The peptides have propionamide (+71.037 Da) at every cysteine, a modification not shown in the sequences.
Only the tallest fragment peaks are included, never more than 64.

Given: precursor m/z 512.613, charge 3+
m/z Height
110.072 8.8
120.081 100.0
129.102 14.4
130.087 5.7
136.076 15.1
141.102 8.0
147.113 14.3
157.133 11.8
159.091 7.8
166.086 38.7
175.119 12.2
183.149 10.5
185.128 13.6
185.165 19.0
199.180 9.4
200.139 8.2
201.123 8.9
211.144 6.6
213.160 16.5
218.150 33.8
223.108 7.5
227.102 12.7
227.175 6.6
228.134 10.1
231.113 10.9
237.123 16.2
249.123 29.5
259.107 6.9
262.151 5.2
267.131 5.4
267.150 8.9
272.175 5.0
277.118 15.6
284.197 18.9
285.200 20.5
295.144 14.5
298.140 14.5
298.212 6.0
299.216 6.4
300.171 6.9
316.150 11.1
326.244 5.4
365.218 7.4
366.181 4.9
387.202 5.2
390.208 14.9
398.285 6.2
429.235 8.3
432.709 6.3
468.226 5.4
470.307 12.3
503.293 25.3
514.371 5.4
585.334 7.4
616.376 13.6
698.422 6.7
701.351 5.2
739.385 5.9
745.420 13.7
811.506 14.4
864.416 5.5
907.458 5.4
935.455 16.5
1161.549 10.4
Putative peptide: LWSYLQELLQSR
Assignment confidence: confident, 99%
Molecular formula: C71H110N18O20
Calculated mass: 1534.8144 Da
Cleavages seen: 8 of 11
Protein: Spectrin beta chain, erythrocytic (SPTB, P11277)
Residues: 509-520
Measured neutral mass: 1534.817 Da
Residues the ladder does not order: L1-W2, Y4-Q6
Peak labels: 503.293 y4, 136.076 Imm-Y, 390.208 y3, 745.420 y6, 616.376 y5, 175.119 y1, 159.091 Imm-W, 300.171 b2, 387.202 b3, 262.151 y2, 272.175 a2

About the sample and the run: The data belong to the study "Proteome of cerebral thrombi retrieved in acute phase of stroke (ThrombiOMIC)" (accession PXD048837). The sample is from Homo sapiens. The sample: material: cerebral thrombus; clinical group: acute ischemic stroke with large vessel occlusion; treatment: mechanical thrombectomy; extract: gel portion 130-40 kDa, in-gel tryptic digest. Protein cleavage by trypsin. Precursors were fragmented using HCD; instrument: Q Exactive.